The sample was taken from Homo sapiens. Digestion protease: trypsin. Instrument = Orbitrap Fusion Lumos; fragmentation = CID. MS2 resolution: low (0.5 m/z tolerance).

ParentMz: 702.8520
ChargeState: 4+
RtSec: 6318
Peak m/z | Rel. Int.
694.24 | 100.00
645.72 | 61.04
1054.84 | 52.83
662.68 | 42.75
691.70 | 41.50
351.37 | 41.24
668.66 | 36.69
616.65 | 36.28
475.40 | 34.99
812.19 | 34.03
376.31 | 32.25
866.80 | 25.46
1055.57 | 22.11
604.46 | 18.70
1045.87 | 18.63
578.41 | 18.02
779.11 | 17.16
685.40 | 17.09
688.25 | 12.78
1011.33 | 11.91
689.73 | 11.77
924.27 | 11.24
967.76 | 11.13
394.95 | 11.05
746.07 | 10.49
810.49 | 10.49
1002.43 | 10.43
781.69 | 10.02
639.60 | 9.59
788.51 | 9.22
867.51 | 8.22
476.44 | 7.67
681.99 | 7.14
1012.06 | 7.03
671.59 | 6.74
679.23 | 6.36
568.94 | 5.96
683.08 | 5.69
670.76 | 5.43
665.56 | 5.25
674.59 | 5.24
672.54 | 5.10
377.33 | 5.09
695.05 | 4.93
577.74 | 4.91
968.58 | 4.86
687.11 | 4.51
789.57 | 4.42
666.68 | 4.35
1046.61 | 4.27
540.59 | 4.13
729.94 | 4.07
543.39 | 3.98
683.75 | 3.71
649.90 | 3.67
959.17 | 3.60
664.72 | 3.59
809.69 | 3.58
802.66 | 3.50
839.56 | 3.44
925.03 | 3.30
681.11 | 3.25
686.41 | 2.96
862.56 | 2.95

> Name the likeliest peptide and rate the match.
{"[+229.1629]-SHFAMMHGGTGFAGIDSSSPEVK[+229.1629]": "99%"}

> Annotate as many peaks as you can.
351.37 (y4 2+); 376.31 (y1); 377.33 (y1 isotope); 394.95 (y5 2+); 475.40 (y2); 476.44 (y2 isotope); 604.46 (y3); 616.65 (b16 3+); 645.72 (b17 3+); 746.07 (b12 2+); 779.11 (b21 3+); 781.69 (b13 2+); 788.51 (y5); 789.57 (y5 isotope); 812.19 (b22 3+ or y14 2+); 866.80 (b15 2+); 924.27 (b16 2+); 967.76 (b17 2+); 1011.33 (b18 2+); 1054.84 (b19 2+)

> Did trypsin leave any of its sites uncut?
Zero missed sites.

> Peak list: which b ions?
b12, b13, b15, b16, b17, b18, b19 and b21.

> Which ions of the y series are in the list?
y1, y2, y3, y4 and y5.